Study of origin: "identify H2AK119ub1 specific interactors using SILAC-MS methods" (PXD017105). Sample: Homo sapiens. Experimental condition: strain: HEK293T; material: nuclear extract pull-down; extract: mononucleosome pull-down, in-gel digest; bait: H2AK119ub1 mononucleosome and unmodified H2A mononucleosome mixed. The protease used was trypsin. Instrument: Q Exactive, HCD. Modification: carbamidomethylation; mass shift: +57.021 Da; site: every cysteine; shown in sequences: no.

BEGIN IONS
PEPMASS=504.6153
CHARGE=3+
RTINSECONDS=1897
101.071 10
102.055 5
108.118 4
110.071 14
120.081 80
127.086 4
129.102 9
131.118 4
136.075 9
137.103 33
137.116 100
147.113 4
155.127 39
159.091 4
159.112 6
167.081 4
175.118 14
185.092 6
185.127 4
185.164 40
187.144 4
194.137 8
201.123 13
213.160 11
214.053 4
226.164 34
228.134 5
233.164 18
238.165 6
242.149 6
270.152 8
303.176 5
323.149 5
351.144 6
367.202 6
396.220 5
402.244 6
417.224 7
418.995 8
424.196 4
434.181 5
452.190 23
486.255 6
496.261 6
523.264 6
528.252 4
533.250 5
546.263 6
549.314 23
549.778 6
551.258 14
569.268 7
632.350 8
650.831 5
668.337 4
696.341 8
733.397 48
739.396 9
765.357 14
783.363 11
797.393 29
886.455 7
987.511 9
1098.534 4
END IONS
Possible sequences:
* K[Label:13C(6)15N(2)]FIQTFGK[Label:13C(6)15N(2)]EFDK[Label:13C(6)15N(2)] | very high, 99%
PTMs: a heavy SILAC label on K1, a heavy SILAC label on K8 and a heavy SILAC label on K12 | Molecular formula: C53[13C]18H106N10[15N]6O19 | Calculated mass: 1510.8246 Da | Intensity explained: 35% | Cleavages seen: 7 of 11 | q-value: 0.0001 | From protein: DNA-dependent protein kinase catalytic subunit (PRKDC, P78527) | Residues: 3631-3642 | Observed mass: 1510.824 Da | Order not shown by the fragments: K1-Q4, G7-K8
Matched peaks:
y1 155.127
y2 270.152
y3 417.224
y4 546.263
y6 739.396
y7 886.455
y8 987.511
y1-H2O 137.116
y4-H2O 528.252
y9-NH3 1098.534
y9-NH3^2 549.778
Q immonium 101.071
E immonium 102.055
F immonium 120.081